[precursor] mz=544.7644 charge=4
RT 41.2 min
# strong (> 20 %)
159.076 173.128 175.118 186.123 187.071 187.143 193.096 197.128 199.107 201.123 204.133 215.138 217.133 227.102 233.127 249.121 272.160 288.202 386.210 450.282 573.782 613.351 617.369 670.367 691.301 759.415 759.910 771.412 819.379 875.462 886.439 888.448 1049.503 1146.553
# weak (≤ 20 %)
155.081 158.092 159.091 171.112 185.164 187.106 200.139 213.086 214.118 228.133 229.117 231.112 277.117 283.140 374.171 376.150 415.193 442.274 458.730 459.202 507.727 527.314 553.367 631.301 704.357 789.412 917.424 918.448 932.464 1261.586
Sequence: IPEFENGKDPYDTGYFKR [secure, 99%]
Mods: none | Precursor mass error: +0.6 ppm | Share of listed intensity explained: 35% | Bond coverage: 9 of 17 | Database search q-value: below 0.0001 | Species: Phaeodactylum tricornutum | Precursor neutral mass: 2175.028 Da
Ions assigned:
175.118 → y1+
450.282 → y3+
613.351 → y4+
670.367 → y5+
771.412 → y6+
386.210 → y6++
886.439 → y7+
1049.503 → y8+
1146.553 → y9+
573.782 → y9++
1261.586 → y10+
631.301 → y10++
158.092 → y1-NH3+
217.133 → y3-NH3++
374.171 → internal PEF
376.150 → internal DPY
415.193 → internal NGKD

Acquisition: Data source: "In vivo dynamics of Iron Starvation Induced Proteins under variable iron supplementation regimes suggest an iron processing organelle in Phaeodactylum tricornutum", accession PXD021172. The origin of the sample is Phaeodactylum tricornutum. Sample conditions: material: cells. The proteins underwent trypsin digestion. The instrument used was Q Exactive Plus.